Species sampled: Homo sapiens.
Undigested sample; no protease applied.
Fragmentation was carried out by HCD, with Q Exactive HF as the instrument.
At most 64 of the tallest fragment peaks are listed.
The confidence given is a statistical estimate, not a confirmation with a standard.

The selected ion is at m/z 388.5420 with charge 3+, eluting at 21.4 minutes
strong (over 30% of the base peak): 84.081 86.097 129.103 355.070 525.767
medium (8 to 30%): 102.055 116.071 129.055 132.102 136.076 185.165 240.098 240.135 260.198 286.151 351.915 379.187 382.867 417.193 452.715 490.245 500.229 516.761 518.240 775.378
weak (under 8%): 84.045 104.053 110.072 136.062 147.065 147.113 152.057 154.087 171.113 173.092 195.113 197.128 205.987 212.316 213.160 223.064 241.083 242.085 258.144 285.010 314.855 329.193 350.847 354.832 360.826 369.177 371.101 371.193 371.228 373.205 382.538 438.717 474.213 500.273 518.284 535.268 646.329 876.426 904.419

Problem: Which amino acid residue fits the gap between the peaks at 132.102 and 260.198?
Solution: A difference of 128.096 is observed; it matches lysine (K), residue mass 128.095.

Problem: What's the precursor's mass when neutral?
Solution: Take the m/z, subtract 1.00728, multiply what remains by 3, and you get 1162.604 Da.

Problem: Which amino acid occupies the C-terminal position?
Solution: Leucine or isoleucine, written L/I.

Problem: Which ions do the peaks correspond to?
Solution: y1 132.102; y2 260.198; y4 518.284; b2 286.151; b3 417.193; b4 518.240; b5 646.329; b6 775.378; b7 904.419; b7 2+ 452.715; b8 2+ 516.761; y3-H2O 371.228; y4-H2O 500.273; b4-H2O 500.229; b6-H2O 2+ 379.187; a4 490.245; a7 876.426; precursor-H2O 3+ 382.538; precursor-NH3 3+ 382.867; imm. E-H2O 84.045; imm. K-NH3 84.081; imm. L/I 86.097; imm. E 102.055; imm. M 104.053

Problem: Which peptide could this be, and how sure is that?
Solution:
1. REMTKEEKL 0.99

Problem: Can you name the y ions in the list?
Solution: y1, y2 and y4.